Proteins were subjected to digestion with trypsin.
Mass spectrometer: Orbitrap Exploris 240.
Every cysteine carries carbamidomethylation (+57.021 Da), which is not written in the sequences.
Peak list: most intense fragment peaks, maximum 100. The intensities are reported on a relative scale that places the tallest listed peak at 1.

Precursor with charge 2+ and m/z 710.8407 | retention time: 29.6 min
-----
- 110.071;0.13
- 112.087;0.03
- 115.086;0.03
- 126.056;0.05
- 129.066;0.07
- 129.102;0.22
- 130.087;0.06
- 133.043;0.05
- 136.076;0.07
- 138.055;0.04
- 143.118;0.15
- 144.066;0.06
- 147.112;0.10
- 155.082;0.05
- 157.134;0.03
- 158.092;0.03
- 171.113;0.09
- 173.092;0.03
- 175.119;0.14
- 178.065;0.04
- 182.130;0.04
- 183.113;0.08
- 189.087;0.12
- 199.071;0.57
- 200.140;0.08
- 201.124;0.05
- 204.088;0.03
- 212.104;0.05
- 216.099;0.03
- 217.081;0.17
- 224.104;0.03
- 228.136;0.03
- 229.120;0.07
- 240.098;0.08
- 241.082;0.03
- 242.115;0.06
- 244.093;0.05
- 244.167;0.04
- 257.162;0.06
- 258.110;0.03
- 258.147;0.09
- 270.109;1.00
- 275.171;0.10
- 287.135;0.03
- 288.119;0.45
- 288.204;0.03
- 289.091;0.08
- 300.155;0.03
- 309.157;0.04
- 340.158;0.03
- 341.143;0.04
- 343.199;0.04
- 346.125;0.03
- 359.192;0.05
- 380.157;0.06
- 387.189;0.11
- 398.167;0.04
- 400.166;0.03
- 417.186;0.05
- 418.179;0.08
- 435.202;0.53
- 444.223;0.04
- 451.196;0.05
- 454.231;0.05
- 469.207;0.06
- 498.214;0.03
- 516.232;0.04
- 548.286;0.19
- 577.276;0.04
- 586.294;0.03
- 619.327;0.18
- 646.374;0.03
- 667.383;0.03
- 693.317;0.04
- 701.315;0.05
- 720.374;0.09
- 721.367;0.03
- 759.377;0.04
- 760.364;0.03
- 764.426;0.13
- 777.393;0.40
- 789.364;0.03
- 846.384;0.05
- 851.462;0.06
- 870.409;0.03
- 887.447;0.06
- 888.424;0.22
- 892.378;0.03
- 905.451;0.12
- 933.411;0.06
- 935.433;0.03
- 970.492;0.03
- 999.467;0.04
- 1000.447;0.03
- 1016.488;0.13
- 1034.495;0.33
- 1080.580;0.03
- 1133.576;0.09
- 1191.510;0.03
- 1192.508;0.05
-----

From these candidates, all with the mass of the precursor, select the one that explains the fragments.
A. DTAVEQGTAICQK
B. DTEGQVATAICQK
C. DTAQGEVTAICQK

A

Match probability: 0.99
Fragment annotation: 147.112 (y1), 275.171 (y2), 435.202 (y3), 548.286 (y4), 619.327 (y5), 720.374 (y6), 777.393 (y7), 905.451 (y8), 1034.495 (y9), 1133.576 (y10), 217.081 (b2), 288.119 (b3), 387.189 (b4), 516.232 (b5), 701.315 (b7), 129.102 (y1-H2O), 130.087 (y1-NH3), 257.162 (y2-H2O), 258.147 (y2-NH3), 418.179 (y3-NH3), 759.377 (y7-H2O), 760.364 (y7-NH3), 887.447 (y8-H2O), 888.424 (y8-NH3), 444.223 (y8-H2O^2+), 1016.488 (y9-H2O), 199.071 (b2-H2O), 270.109 (b3-H2O), 498.214 (b5-H2O), 189.087 (a2), 359.192 (a4), 143.118 (int(AV-CO)), 171.113 (int(AV)), 173.092 (int(TA)), 201.124 (int(VE-CO)), 229.120 (int(VE)), 240.098 (int(EQ-H2O)), 258.110 (int(EQ)), 287.135 (int(QGT)), 300.155 (int(AVE)), 343.199 (int(GTAI)), 133.043 (imm. C(cam))
Likely interfering peptide: GPSVSAASPPPASAPK (2+, m/z 710.87): 155.082 (b2), 242.115 (b3), 244.167 (y2), 667.383 (y7), 764.426 (y8), 851.462 (y9)